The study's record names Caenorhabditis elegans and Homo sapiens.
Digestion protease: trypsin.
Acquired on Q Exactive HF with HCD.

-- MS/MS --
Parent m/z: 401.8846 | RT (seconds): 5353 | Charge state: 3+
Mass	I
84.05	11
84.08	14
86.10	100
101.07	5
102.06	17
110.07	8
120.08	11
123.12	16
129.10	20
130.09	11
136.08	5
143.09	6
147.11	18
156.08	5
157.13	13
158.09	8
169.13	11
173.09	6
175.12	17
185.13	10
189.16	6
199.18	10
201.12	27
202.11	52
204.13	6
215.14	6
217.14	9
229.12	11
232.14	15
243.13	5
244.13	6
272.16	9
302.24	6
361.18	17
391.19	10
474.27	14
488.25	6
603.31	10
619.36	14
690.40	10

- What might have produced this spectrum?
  {"DKFPLEIEGR": "secure, 99%"}

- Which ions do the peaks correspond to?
  175.12 is y1, 232.14 is y2, 361.18 is y3, 474.27 is y4, 603.31 is y5, 244.13 is b2, 391.19 is b3, 488.25 is b4, 158.09 is y1-NH3, 84.05 is immonium E-H2O, 84.08 is immonium K-NH3, 86.10 is immonium L/I, 102.06 is immonium E, 120.08 is immonium F

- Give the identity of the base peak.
  The peak at m/z 86.10 comes from immonium L/I, that is, the immonium ion of leucine or isoleucine.